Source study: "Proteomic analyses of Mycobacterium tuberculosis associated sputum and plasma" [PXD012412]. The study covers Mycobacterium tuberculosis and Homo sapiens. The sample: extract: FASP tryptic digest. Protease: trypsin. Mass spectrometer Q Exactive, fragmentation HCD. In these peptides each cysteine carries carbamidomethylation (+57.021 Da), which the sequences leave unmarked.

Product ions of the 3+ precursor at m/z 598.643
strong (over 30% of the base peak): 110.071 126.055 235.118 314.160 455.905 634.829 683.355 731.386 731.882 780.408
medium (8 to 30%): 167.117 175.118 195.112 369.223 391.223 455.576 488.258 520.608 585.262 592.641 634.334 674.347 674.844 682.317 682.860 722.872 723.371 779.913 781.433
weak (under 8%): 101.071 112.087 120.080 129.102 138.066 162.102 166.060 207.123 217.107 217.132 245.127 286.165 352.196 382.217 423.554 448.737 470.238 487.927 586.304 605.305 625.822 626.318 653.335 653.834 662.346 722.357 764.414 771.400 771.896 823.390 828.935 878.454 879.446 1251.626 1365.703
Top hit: HPPPPPFQN[Deamidated]QQRPPR, high, 99%
Modifications: deamidation on N9; Theoretical neutral mass: 1792.9121 Da; Cleavages seen: 10 of 14; Protein: Proline-rich protein 4 (PRR4, Q16378); Species: Homo sapiens; Measured neutral mass: 1792.907 Da; Order not fixed by the main ion series: F7-Q8, Q10-R12
Peak labels: 175.118: y1; 369.223: y3; 781.433: y6; 391.223: y6++; 448.737: y7++; 586.304: y9++; 634.829: y10++; 1365.703: y11; 683.355: y11++; 731.882: y12++; 488.258: y12+++; 780.408: y13++; 520.608: y13+++; 828.935: y14++; 235.118: b2; 352.196: y3-NH3; 764.414: y6-NH3; 879.446: y7-NH3; 1251.626: y10-NH3; 626.318: y10-NH3++; 674.844: y11-NH3++; 723.371: y12-NH3++; 771.896: y13-NH3++; 217.107: b2-H2O; 314.160: b3-H2O; 207.123: a2; 592.641: precursor-H2O+++; 167.117: int. PP-CO; 195.112: int. PP; 217.132: int. PF-CO; 245.127: int. PF; 382.217: int. QRP; 470.238: int. PPFQ; 682.317: int. PPPFQN[Deamidated]; 101.071: immonium Q; 110.071: immonium H; 112.087: immonium R-NH3; 120.080: immonium F